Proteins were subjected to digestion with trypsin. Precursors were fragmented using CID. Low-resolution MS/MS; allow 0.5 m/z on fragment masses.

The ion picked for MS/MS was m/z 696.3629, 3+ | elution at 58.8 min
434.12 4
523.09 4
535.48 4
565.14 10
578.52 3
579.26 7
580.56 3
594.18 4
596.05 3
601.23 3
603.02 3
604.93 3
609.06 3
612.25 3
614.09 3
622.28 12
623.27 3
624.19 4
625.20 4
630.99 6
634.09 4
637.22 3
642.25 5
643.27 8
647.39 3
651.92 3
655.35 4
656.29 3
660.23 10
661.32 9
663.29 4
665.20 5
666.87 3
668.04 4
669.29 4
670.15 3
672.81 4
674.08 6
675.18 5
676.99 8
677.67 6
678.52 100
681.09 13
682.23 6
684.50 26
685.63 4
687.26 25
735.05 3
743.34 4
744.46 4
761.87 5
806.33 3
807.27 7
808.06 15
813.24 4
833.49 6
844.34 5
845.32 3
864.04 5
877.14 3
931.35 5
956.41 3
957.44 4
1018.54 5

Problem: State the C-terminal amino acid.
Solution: K = lysine.

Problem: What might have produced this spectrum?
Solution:
* LTKEEELLLSSYSATSSTK	secure, 99%

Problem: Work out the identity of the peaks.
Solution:
- 808.06: y15 2+
- 681.09: y7
- 622.28: b11 2+
- 682.23: y7 iso1
- 844.34: y8
- 931.35: y9
- 1018.54: y10
- 594.18: y6
- 956.41: b8
- 845.32: y8 iso1
- 601.23: b5